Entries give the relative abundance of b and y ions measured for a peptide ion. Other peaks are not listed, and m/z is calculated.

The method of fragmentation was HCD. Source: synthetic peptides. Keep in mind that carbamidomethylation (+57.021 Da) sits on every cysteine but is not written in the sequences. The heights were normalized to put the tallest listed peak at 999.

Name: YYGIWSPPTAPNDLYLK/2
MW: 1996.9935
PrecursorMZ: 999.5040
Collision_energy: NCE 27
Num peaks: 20
147.113 20 y1
260.197 30 y2
327.134 140 b2
384.155 390 b3
423.260 30 y3
497.239 120 b4
536.344 20 y4
614.832 330 y11^2
658.348 10 y12^2
683.319 110 b5
770.351 170 b6
862.467 170 y7
867.404 20 b7
933.504 50 y8
1034.552 30 y9
1131.604 130 y10
1136.541 20 b10
1228.657 999 y11
1315.689 380 y12
1501.769 210 y13

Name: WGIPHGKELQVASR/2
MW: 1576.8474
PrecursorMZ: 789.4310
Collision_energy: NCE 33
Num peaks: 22
175.119 50 y1
244.108 260 b2
262.151 30 y2
333.188 30 y3
357.192 40 b3
432.257 30 y4
494.283 20 y9^2
560.315 40 y5
562.812 410 y10^2
591.304 30 b5
611.339 999 y11^2
648.325 20 b6
667.881 70 y12^2
673.399 80 y6
696.391 30 y13^2
776.420 10 b7
802.442 150 y7
930.537 100 y8
987.558 519 y9
1124.617 130 y10
1221.670 380 y11
1245.674 10 b11

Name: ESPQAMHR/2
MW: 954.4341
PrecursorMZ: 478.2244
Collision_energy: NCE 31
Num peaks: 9
175.119 110 y1
217.082 40 b2
312.178 90 y2
370.187 999 y6^2
413.703 100 y7^2
443.218 120 y3
514.255 300 y4
642.314 150 y5
739.367 270 y6

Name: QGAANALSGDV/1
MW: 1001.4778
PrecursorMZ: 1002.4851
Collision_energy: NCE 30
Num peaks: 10
186.087 866 b2
257.124 999 b3
328.162 733 b4
377.167 200 y4
442.204 400 b5
490.251 400 y5
513.242 666 b6
626.326 466 b7
675.331 200 y7
885.406 400 b10

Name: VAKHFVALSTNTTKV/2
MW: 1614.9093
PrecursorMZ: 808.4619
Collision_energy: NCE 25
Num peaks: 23
246.181 260 y2
299.208 180 b3
347.229 90 y3
436.267 150 b4
448.277 80 y4
583.335 380 b5
659.362 709 y12^2
663.367 120 y6
682.404 480 b6
685.875 140 b13^2
723.409 509 y13^2
749.922 999 b14^2
753.441 170 b7
758.928 260 y14^2
863.483 230 y8
866.525 240 b8
934.520 519 y9
953.557 80 b9
1033.589 470 y10
1180.657 569 y11
1269.695 90 b12
1317.716 390 y12
1370.743 140 b13

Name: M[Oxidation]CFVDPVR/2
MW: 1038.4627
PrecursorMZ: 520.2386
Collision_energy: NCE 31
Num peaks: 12
175.119 170 y1
274.187 20 y2
308.073 310 b2
371.240 999 y3
446.721 10 y7^2
455.142 200 b3
486.267 300 y4
554.210 20 b4
585.336 370 y5
669.237 40 b5
732.404 509 y6
892.435 140 y7

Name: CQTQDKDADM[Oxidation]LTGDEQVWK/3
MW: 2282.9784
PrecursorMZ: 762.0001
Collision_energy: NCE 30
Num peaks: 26
147.113 180 y1
289.096 509 b2
333.192 549 y2
390.144 120 b3
432.261 130 y3
481.733 30 y8^2
518.203 30 b4
531.711 220 b9^2
560.319 70 y4
605.229 320 b10^2
633.230 90 b5
661.771 70 b11^2
689.362 180 y5
712.295 40 b12^2
804.389 120 y6
861.410 839 y7
876.352 80 b7
883.899 70 y15^2
947.389 80 b8
947.928 40 y16^2
962.458 999 y8
998.452 370 y17^2
1062.416 170 b9
1075.542 240 y9
1209.451 80 b10
1222.577 30 y10

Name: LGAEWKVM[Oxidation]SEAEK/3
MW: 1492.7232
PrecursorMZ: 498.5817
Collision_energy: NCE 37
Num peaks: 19
147.113 763 y1
171.113 999 b2
242.150 150 b3
276.155 258 y2
347.193 419 y3
371.193 32 b4
405.189 21 y7^2
469.237 290 y8^2
476.235 150 y4
557.272 32 b5
562.276 430 y9^2
563.267 440 y5
626.798 54 y10^2
662.316 161 y11^2
690.827 365 y12^2
710.303 451 y6
809.371 806 y7
937.466 462 y8
1123.545 118 y9

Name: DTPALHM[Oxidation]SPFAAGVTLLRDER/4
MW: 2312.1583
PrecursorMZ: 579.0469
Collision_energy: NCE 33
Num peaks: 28
175.119 190 y1
217.082 230 b2
304.162 999 y2
401.233 20 y6^2
419.188 20 y3
451.756 40 y7^2
482.268 100 y13^3
501.291 30 y8^2
511.279 10 y14^3
529.801 310 y9^2
560.291 10 y15^3
565.320 480 y10^2
600.838 659 y11^2
605.977 190 y16^3
635.315 50 b6
643.672 60 y17^3
667.351 70 y18^3
670.675 20 b19^3
674.373 270 y12^2
688.374 30 y5
699.702 450 y19^3
722.899 460 y13^2
733.384 10 y20^3
766.415 330 y14^2
813.403 10 b16^2
839.933 230 y15^2
902.505 20 y7
908.462 80 y16^2

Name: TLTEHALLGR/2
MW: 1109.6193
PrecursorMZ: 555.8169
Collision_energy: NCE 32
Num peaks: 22
175.119 130 y1
215.139 689 b2
232.140 160 y2
316.187 110 b3
333.706 579 y6^2
345.224 170 y3
398.227 130 y7^2
440.250 50 b8^2
445.229 30 b4
448.751 869 y8^2
458.309 300 y4
505.293 270 y9^2
529.346 669 y5
582.288 70 b5
653.325 100 b6
666.405 719 y6
766.409 60 b7
795.447 370 y7
879.493 50 b8
896.495 999 y8
936.515 10 b9
1009.579 20 y9

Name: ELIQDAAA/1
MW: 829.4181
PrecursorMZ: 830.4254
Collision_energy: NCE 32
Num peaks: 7
161.092 60 y2
243.134 999 b2
356.218 190 b3
475.215 150 y5
484.277 100 b4
599.304 150 b5
670.341 120 b6